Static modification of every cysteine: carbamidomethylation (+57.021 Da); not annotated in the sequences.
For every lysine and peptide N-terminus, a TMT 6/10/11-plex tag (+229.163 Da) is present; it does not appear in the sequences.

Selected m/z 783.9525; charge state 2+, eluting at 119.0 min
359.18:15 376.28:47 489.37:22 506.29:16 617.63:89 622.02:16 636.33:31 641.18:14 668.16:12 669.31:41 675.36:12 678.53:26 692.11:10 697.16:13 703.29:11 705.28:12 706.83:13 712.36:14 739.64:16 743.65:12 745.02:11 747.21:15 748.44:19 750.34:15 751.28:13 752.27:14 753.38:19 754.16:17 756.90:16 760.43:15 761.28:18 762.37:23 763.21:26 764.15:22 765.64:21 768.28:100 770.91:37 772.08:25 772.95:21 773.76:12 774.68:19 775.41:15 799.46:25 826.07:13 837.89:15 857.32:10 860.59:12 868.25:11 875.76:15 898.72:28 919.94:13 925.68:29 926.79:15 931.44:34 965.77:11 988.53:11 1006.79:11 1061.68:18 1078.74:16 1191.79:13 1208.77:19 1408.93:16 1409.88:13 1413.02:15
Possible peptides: {"EFYVYFLK": "high"}
Calculated monoisotopic mass: 1565.8899 Da
Precursor error: +0.3 ppm
Explained intensity: 30%
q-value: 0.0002
Taxon: Homo sapiens
Observed mass: 1565.890 Da
Residues the ladder does not order: none
Labelled peaks:
- b4, 768.28
- y1, 376.28
- b3, 669.31
- b5, 931.44
- y3, 636.33
- y4, 799.46
- y2, 489.37
- y7, 1208.77
- y6, 1061.68
- b2, 506.29
- b4-18, 750.34
- b1, 359.18

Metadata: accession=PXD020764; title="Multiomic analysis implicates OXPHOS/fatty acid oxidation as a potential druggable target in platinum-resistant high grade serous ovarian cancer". The sample under study is from Homo sapiens. Conditions of this sample: material: cells; health: high grade serous ovarian cancer; extract: acetyl-lysine peptide enrichment (acetylome); multiplexed conditions: cell line pairs (platinum-sensitive and resistant), carboplatin 8 h, 24 h or vehicle, plus bridge channel. Peptides were generated by digestion with trypsin. The fragmentation method was CID, and the measurements were made on Orbitrap Fusion. Fragment m/z values are accurate only to about 0.5.